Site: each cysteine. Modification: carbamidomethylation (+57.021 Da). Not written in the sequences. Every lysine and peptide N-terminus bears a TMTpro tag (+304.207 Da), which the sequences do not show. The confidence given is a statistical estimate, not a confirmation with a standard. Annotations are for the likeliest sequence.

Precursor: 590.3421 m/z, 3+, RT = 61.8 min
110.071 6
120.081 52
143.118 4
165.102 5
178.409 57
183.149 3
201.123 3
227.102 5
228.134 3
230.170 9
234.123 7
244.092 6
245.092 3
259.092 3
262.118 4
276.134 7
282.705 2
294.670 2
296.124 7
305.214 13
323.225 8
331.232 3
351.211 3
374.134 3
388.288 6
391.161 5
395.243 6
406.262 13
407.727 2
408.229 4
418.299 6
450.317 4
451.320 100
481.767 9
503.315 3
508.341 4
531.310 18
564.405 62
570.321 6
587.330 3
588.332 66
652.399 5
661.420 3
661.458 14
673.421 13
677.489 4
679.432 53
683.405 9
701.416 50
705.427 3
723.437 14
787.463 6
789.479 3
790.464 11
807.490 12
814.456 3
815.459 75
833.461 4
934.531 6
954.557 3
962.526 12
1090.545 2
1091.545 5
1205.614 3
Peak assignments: 451.320 (y(1)), 815.459 (b(5)), 588.332 (b(3)), 564.405 (y(2)), 679.432 (y(3)), 120.081 (F immonium), 701.416 (b(4)), 531.310 (b(2)), 305.214 (cleaved tag), 673.421 (a(4)), 807.490 (y(4)), 962.526 (b(6)), 790.464 (y(4)-NH3), 683.405 (b(4)-H2O), 234.123 (NF-CO internal), 276.134 (FQ internal), 395.243 (y(4)-H2O²⁺), 787.463 (a(5)), 570.321 (b(3)-H2O), 934.531 (a(6)), 244.092 (QD internal), 391.161 (FQD internal), 262.118 (NF internal), 228.134 (LN internal), 661.420 (y(3)-H2O), 954.557 (y(5)), 503.315 (a(2)), 1205.614 (b(8)), 789.479 (y(4)-H2O), 282.705 (y(2)²⁺)
Candidate: PEGLNFQDLK (0.99)
PTMs: only the fixed ones; Mass error: +1.6 ppm; Bond coverage: 8 of 9; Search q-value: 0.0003; Protein match: Replication protein A 32 kDa subunit (RPA2, P15927); Organism: Homo sapiens; Neutral mass: 1768.004 Da; Stretches of unproven order: P1-E2

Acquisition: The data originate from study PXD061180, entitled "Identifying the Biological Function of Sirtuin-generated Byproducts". The sample was obtained from Homo sapiens. Sample details: strain: HCT116; material: cell lysate; extract: soluble fraction after 48-58 °C heat gradient; multiplexed treatments: water control, O-acetyl-ADP-ribose, ADP-ribose, nicotinamide, NAD, AMP (1 mM each). Cleavage enzyme: trypsin. Note that the data were acquired on Orbitrap Fusion Lumos with HCD fragmentation.